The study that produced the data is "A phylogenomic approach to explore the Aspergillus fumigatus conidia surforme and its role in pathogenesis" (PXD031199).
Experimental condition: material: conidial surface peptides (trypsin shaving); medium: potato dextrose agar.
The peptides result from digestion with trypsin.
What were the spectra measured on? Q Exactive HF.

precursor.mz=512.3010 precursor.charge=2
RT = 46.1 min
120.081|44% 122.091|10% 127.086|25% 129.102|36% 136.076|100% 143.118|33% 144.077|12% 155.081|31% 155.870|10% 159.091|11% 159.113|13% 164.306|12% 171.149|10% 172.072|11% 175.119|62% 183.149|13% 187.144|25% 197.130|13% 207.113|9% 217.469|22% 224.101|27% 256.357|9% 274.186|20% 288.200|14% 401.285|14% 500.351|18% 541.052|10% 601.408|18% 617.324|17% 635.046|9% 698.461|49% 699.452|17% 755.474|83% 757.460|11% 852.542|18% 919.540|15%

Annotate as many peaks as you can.
a2 144.077
b2 172.072
y1 175.119
y2 288.200
y3 401.285
y4 500.351
y5 601.408
y6 698.461
y7 755.474
y8 852.542

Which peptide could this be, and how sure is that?
NGPGPTVLLR
Match confidence: 0.99

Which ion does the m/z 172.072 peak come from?
The signal at m/z 172.072 corresponds to b2, namely the first 2 residues (NG), charge 1+.

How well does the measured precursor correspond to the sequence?
That is an error of +0.2 ppm, since the calculated m/z is 512.3009.

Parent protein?
Peptidase M20 dimerisation domain-containing protein (Aud_004531, A0A8E0QPJ8, Aspergillus udagawae), residues 73 to 82 (not unique: other genes encoding it, 4).